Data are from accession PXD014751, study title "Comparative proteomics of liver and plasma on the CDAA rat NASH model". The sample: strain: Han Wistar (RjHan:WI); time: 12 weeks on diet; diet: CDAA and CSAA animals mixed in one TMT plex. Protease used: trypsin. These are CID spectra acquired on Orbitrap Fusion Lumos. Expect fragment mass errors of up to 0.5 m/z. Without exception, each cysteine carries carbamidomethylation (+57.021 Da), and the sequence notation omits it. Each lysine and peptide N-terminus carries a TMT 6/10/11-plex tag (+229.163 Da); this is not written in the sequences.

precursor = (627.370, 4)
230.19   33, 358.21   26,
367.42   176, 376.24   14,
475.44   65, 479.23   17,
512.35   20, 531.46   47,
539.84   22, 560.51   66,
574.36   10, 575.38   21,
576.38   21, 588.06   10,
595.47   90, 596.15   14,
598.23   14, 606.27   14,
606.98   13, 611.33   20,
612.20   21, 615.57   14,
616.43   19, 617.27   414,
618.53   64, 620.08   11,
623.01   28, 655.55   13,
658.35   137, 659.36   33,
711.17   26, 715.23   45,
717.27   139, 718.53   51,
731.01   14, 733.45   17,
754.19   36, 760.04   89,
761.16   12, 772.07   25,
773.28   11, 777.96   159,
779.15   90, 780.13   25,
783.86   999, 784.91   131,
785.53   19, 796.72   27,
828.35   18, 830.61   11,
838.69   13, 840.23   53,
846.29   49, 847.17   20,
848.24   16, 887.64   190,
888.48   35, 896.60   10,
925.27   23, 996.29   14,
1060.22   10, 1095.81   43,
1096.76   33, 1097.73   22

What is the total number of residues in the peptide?
It contains 15 residues.

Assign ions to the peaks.
y_2 2+	367.42
y_4 2+	475.44
y_5 2+	539.84
y_6 2+	718.53
y_8 2+	796.72
y_9 2+	840.23
y_9 3+	560.51
y_11 2+	925.27
y_11 3+	617.27
y_14 3+	717.27
b_4	658.35
b_13 2+	887.64
p-H2O 4+	623.01
b_4 13C	659.36

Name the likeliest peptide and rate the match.
QGQDGLSGVKETDKK, probability 0.99

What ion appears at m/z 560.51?
The ion at m/z 560.51 is y_9 3+, corresponding to the last 9 residues (SGVKETDKK), charge 3+.

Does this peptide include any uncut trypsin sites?
2: after K10 and K14.